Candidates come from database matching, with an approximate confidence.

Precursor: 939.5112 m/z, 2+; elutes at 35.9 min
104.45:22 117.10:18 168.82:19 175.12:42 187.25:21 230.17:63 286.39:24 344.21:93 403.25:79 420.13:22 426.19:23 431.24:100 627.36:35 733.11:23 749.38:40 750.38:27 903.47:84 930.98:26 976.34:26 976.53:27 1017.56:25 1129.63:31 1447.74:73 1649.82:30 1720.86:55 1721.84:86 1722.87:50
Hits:
* [TMT6plex]-NSPVFELLPC[Carbamidomethyl]GFLR	probable, 90%
PTMs: a TMT 6/10/11-plex tag on the N-terminus and carbamidomethylation on C10; Error: +0.3 ppm; Matched intensity: 57%; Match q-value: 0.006; From protein: Aladin WD repeat nucleoporin (AAAS, A0A8V1A1E1); Position in protein: 482-495; Organism: Gallus gallus; Residues whose order the peaks leave open: P3-V4, F5-E6, P9-L13
Fragment matches:
| m/z | ion |
|---|---|
| 431.24 | b_2 |
| 344.21 | b_1 |
| 903.47 | b_6 |
| 403.25 | a_2 |
| 1447.74 | y_12 |
| 230.17 | cleaved tag |
| 175.12 | y_1 |
| 749.38 | y_6 |
| 627.36 | b_4 |
| 1129.63 | b_8 |
| 930.98 | precursor-NH3++ |

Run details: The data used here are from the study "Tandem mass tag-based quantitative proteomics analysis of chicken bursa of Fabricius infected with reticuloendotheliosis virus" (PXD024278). The specimen is from Gallus gallus. Bursa ground in liquid nitrogen, TCA/acetone precipitation, SDS lysis, trypsin digestion, TMT labelling and pooling, high-pH reversed-phase fractionation into 6 fractions; nanoLC (EASY-nLC 1000) Q Exactive Plus DDA. Digestion protease: trypsin. How were the spectra acquired? On Q Exactive Plus, using HCD.